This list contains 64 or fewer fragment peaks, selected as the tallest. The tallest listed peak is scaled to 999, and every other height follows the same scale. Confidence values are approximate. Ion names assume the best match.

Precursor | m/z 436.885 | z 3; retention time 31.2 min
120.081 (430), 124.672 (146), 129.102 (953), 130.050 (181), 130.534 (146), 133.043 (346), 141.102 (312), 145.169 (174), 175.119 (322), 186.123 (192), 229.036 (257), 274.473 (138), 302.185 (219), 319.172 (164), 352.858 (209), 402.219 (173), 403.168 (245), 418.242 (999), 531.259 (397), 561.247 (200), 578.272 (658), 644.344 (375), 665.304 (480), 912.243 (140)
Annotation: 175.119 y1 +R; 418.242 y4 +GSV; 578.272 y5 +C(cam); 665.304 y6 +S; 402.219 b3 +KC(cam)I; 531.259 b4 +E; 644.344 b5 +L; 561.247 y5-NH3; 403.168 int(C(cam)IE); 133.043 imm. C(cam)
Top hit: KC(cam)IELSC(cam)GSVR - 0.99
PTMs: carbamidomethylation on C2 and carbamidomethylation on C7 | Bond coverage: 6 of 10 | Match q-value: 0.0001 | Measured neutral mass: 1307.633 Da | Residues the ladder does not order: K1-I3, G8-V10

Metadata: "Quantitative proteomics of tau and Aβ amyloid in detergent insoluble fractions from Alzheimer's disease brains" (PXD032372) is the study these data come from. The sample originates from Homo sapiens. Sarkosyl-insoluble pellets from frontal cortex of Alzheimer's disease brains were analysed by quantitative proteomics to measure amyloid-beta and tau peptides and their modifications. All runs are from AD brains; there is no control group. Sample conditions: material: frontal cortex; clinical group: Alzheimer's disease. The protease used was Lys-N. Run on Orbitrap Eclipse, fragmented with HCD.